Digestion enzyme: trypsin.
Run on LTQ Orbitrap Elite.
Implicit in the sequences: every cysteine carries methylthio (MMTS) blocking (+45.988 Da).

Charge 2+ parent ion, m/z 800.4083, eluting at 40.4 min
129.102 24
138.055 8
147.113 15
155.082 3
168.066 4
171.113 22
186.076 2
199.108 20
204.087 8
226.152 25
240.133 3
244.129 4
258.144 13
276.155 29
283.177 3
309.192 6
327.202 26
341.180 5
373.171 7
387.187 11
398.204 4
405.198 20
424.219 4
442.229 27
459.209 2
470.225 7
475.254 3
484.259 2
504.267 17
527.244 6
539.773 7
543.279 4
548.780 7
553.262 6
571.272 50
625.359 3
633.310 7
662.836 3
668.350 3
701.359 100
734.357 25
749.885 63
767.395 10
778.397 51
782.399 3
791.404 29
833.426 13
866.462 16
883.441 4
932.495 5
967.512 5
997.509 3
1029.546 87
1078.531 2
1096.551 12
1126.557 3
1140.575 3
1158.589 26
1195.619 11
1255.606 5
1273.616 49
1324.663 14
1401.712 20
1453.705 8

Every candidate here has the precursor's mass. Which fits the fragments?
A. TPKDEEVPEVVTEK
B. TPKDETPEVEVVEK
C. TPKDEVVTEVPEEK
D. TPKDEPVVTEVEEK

D, which is TPKDEPVVTEVEEK. Matched b and y ions: 15 for A, 15 for B, 17 for C and 28 for D.

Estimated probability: 0.99
Assignments: 129.10 -> y1-H2O, 147.11 -> y1, 171.11 -> a2, 199.11 -> b2, 244.13 -> internal KD, 258.14 -> y2-H2O, 276.16 -> y2, 309.19 -> b3-H2O, 327.20 -> b3, 341.18 -> internal PKD, 373.17 -> internal KDE, 387.19 -> y3-H2O, 405.20 -> y3, 424.22 -> b4-H2O, 442.23 -> b4, 459.21 -> internal TEVE, 470.23 -> internal PKDE, 475.25 -> b9-H2O²⁺, 484.26 -> b9²⁺, 504.27 -> y4, 539.77 -> b10-H2O²⁺, 543.28 -> a5, 548.78 -> b10²⁺, 553.26 -> b5-H2O, 571.27 -> b5, 625.36 -> internal PVVTEV, 633.31 -> y5, 662.84 -> b12²⁺, 701.36 -> y12²⁺, 734.36 -> y6, 749.89 -> y13²⁺, 767.40 -> b7, 791.40 -> prec-H2O²⁺, 833.43 -> y7, 866.46 -> b8, 932.50 -> y8, 967.51 -> b9, 1029.55 -> y9, 1096.55 -> b10, 1140.58 -> y10-H2O, 1158.59 -> y10, 1195.62 -> b11, 1255.61 -> y11-H2O, 1273.62 -> y11, 1324.66 -> b12, 1401.71 -> y12, 1453.71 -> b13